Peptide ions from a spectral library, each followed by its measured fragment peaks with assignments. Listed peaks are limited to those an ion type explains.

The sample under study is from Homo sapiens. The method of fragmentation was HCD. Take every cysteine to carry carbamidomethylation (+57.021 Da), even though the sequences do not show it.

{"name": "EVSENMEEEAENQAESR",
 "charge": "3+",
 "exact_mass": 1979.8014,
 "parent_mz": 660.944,
 "ms2": {"173.093": [9, "int EA-CO"],"175.120": [14, "y1"],"183.077": [12, "int EA-H2O"],"199.072": [14, "int SE-H2O"],"200.103": [7, "int QA"],"201.088": [23, "int EA"],"201.124": [44, "a2"],"211.108": [13, "b2-H2O"],"217.083": [20, "int SE"],"226.083": [17, "int EN-H2O"],"229.119": [14, "b2"],"241.083": [20, "int EE-H2O"],"243.110": [12, "int NQ"],"244.093": [12, "int EN"],"246.092": [10, "int NM"],"259.094": [24, "int EE"],"261.091": [8, "int ME"],"262.152": [66, "y2"],"286.642": [6, "y5-H2O++"],"298.142": [13, "b3-H2O"],"311.136": [37, "int QAE-H2O"],"313.116": [8, "int SEN-H2O"],"329.147": [21, "int QAE"],"331.126": [29, "int SEN"],"352.670": [6, "y6++"],"370.126": [8, "int EEE-H2O"],"373.185": [6, "y3-H2O"],"375.135": [10, "int ENM"],"388.137": [7, "int EEE"],"390.134": [6, "int MEE"],"391.195": [43, "y3"],"427.187": [8, "b4-H2O"],"462.168": [8, "int SENM"],"462.232": [98, "y4"],"504.180": [8, "int ENME"],"541.228": [14, "b5-H2O"],"542.214": [8, "b5-NH3"],"559.238": [11, "b5"],"572.280": [5, "y5-H2O"],"590.292": [42, "y5"],"672.268": [28, "b6-H2O"],"687.308": [21, "y6-NH3"],"690.277": [15, "b6"],"704.334": [100, "y6"],"801.316": [6, "b7-H2O"],"802.302": [7, "b7-NH3"],"816.355": [22, "y7-NH3"],"819.323": [12, "b7"],"833.380": [65, "y7"],"887.388": [14, "y8-NH3"],"904.415": [56, "y8"],"930.348": [8, "b8-H2O"],"948.364": [13, "b8"],"1015.446": [8, "y9-H2O"],"1016.431": [10, "y9-NH3"],"1033.457": [25, "y9"],"1077.416": [8, "b9"],"1145.469": [8, "y10-NH3"],"1162.504": [19, "y10"]}}
Confidence in the match: 99%

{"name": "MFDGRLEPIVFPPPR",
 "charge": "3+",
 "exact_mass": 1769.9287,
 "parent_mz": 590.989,
 "ms2": {"120.082": [51, "immonium F"],"175.121": [14, "y1"],"183.151": [10, "int PI-CO"],"211.146": [9, "int PI"],"217.135": [5, "int FP-CO"],"219.151": [6, "int VF-CO"],"233.644": [25, "y4++"],"245.131": [4, "int FP"],"247.146": [3, "int VF"],"251.124": [17, "a2"],"272.175": [8, "y2"],"279.119": [6, "b2"],"307.179": [4, "y5++"],"310.216": [4, "int PIV"],"352.199": [7, "y3-NH3"],"369.228": [34, "y3"],"425.204": [3, "b7++"],"449.256": [6, "y4-NH3"],"456.260": [4, "int GRLE"],"466.282": [100, "y4"],"473.730": [18, "b8++"],"530.273": [4, "b9++"],"571.293": [4, "b10-NH3++"],"596.327": [3, "y5-NH3"],"607.274": [3, "b5"],"613.352": [48, "y5"],"689.413": [9, "y12++"],"712.421": [27, "y6"],"746.924": [17, "y13++"],"820.460": [12, "y14++"],"849.402": [26, "b7"],"922.557": [5, "y8"],"946.456": [5, "b8"],"1031.541": [13, "a9"],"1059.539": [26, "b9"],"1130.612": [10, "a10"],"1158.610": [19, "b10"]}}
Confidence in the match: 99%

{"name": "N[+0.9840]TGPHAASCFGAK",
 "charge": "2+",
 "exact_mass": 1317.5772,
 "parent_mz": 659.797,
 "ms2": {"110.072": [47, "immonium H"],"120.081": [20, "immonium F"],"129.103": [100, "y1-H2O"],"130.087": [28, "y1-NH3"],"133.043": [5, "immonium C(cam)"],"147.113": [56, "y1"],"200.140": [5, "y2-H2O"],"218.150": [13, "y2"],"256.093": [4, "b3-H2O"],"258.145": [6, "y3-NH3"],"275.171": [17, "y3"],"292.139": [5, "int GPH"],"422.240": [6, "y4"],"474.721": [14, "y9++"],"480.220": [5, "a5"],"508.218": [9, "b5"],"523.251": [13, "y10++"],"551.255": [6, "a6"],"551.759": [8, "y11++"],"579.256": [8, "b6"],"582.274": [3, "y5"],"602.286": [13, "y12++"],"650.286": [11, "b7"],"669.300": [7, "y6"],"737.327": [6, "b8"],"740.335": [18, "y7"],"811.376": [30, "y8"],"879.341": [3, "b9-H2O"],"897.352": [8, "b9"],"948.441": [12, "y9"],"1101.433": [8, "b11"]}}
Confidence in the match: 99%